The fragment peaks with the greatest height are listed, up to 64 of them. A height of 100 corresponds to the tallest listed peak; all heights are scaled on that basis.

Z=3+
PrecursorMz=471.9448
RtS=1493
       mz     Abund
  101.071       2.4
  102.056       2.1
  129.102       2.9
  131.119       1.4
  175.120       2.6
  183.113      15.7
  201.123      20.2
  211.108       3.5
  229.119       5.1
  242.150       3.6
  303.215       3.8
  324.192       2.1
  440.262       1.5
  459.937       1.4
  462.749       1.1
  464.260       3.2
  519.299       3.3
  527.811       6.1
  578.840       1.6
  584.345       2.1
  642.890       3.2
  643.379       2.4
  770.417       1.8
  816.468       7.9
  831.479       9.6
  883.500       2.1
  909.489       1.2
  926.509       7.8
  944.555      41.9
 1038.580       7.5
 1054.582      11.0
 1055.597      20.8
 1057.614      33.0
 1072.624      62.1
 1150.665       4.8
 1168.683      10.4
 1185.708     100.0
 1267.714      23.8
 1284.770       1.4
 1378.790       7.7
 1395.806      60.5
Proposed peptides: {"EVIQLKERDRK": "99%"}
Chemical formula: C60H108N20O19
Monoisotopic mass: 1412.8100 Da
Precursor mass error: +1.8 ppm
Intensity explained: 64%
Bond coverage: 7 of 10
Measured neutral mass: 1412.813 Da
Identified fragments: 101.07 [Q immonium], 102.06 [a1], 129.10 [y1-H2O], 201.12 [a2], 211.11 [b2-H2O], 229.12 [b2], 242.15 [IQ internal], 303.22 [y2], 324.19 [b3-H2O], 527.81 [y8-H2O 2+], 642.89 [y10 2+], 831.48 [y6], 944.56 [y7], 1055.60 [y8-NH3], 1072.62 [y8], 1168.68 [y9-NH3], 1185.71 [y9], 1267.71 [b10], 1284.77 [y10]

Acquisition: The sample is from Homo sapiens. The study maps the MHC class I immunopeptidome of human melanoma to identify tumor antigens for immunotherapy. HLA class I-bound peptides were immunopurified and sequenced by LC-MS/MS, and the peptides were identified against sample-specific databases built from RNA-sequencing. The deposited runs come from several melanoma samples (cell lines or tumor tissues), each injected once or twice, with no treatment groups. Sample details: extract: MHC class I immunoprecipitated peptides. Enzyme: none (no digestion step). MS used: orbitrap.